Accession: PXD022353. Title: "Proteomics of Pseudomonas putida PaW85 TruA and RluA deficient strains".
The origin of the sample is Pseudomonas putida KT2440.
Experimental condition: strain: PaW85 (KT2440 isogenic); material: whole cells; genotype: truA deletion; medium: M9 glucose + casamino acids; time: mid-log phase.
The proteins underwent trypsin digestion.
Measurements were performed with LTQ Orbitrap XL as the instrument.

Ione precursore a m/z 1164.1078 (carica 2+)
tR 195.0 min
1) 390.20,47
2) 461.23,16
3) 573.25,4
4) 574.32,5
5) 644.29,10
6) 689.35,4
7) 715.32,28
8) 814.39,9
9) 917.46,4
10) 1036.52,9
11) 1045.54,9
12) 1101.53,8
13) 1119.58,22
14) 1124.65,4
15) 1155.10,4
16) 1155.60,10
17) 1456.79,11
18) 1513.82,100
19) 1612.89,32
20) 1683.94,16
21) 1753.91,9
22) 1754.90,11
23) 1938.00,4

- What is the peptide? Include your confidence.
  AALSDDAAVGGLQLKLDDLAKGDA
Conf.: very strong

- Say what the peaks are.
  390.20 y4 | 461.23 y5 | 573.25 b6 | 574.32 y6 | 644.29 b7 | 689.35 y7 | 715.32 b8 | 814.39 b9 | 917.46 y9 | 1036.52 y21^2 | 1045.54 y10 | 1119.58 b23^2 | 1155.10 precursor-H2O^2 | 1155.60 precursor-NH3^2 | 1456.79 y14 | 1513.82 y15 | 1612.89 y16 | 1683.94 y17 | 1753.91 b18 | 1754.90 b18 M+1 | 1938.00 b20